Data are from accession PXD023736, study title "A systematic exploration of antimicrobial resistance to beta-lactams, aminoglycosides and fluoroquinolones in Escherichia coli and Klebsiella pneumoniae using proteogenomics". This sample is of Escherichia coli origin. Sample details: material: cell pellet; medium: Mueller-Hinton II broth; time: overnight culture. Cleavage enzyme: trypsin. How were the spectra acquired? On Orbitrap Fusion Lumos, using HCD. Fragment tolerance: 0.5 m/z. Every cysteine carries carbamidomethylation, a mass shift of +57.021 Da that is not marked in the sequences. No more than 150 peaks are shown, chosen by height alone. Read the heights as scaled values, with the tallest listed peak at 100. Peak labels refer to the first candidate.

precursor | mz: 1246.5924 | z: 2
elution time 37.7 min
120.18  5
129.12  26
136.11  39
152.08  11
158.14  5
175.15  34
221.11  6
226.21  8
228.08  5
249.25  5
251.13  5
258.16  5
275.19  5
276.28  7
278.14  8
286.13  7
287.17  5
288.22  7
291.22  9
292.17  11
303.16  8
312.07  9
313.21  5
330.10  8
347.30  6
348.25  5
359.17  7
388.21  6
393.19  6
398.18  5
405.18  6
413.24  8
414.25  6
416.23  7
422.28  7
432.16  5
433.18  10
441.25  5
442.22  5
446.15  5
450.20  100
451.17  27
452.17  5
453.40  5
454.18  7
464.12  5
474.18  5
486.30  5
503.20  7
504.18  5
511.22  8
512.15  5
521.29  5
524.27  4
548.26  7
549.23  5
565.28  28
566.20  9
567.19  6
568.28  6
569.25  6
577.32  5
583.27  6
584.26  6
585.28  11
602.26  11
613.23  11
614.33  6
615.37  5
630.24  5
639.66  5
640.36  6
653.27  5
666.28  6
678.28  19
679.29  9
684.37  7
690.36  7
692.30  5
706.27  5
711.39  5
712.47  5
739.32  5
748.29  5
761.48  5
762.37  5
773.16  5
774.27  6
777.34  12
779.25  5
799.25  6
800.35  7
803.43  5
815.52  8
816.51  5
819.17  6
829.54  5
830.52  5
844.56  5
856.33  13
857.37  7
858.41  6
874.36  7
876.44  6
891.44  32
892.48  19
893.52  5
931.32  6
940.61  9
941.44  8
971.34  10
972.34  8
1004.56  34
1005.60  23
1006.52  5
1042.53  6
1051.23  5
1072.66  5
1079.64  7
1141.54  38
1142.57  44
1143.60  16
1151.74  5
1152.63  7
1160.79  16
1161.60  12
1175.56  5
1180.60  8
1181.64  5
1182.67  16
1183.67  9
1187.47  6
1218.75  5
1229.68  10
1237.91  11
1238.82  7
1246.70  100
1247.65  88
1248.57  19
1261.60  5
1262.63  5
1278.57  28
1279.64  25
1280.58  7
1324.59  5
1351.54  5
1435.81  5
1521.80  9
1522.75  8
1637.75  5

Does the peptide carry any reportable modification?
The answer is no.

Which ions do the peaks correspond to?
{"175.15": "y1 +R", "303.16": "y2 +Q", "450.20": "y3 +F", "565.28": "y4 +D", "678.28": "y5 +L", "777.34": "y6 +V", "891.44": "y7 +N", "1004.56": "y8 +L", "1141.54": "y9 +H", "1278.57": "y10 +H", "1521.80": "y13 +SGV", "940.61": "y16^2 +KDD", "1160.79": "y20^2", "393.19": "b4", "613.23": "b6 +GY", "856.33": "b8 +KD", "971.34": "b9 +D", "1351.54": "b13", "286.13": "y2-NH3", "433.18": "y3-NH3", "548.26": "y4-NH3", "1261.60": "y10-NH3", "585.28": "a6", "120.18": "immonium F", "136.11": "immonium Y", "451.17": "y3 iso1", "566.20": "y4 iso1", "679.29": "y5 iso1", "857.37": "b8 iso1", "892.48": "y7 iso1", "972.34": "b9 iso1", "1005.60": "y8 iso1", "1262.63": "y10-NH3 iso1", "1279.64": "y10 iso1", "1522.75": "y13 iso1"}

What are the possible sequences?
GDYGGYKDDSGVHHLNVLDFQR (prob. 90%)

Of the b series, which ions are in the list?
b4, b6, b8, b9 and b13.

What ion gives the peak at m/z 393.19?
What appears at m/z 393.19 is b4, namely the first 4 residues (GDYG), charge 1+.

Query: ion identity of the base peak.
The ion observed at m/z 450.20 is y3. It represents the last 3 residues (FQR), charge 1+.